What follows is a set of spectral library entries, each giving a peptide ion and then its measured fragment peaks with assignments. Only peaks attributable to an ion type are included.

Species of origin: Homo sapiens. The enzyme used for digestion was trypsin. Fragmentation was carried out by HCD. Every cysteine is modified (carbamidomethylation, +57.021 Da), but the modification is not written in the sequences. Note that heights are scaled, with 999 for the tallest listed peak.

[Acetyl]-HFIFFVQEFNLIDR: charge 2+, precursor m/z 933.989
152.081	581	a1
175.119	223	y1
180.077	295	b1
261.160	89	int(FI)
299.149	474	a2
309.135	387	b2-H2O
327.144	960	b2
422.218	308	b3-H2O
440.228	565	b3
587.296	208	b4
906.467	135	y7
924.971	403	precursor-H2O²⁺
1034.518	397	y8
1133.589	466	y9
1280.653	614	y10
1427.724	999	y11
1540.814	961	y12
1687.889	295	y13
How sure: probable, 90%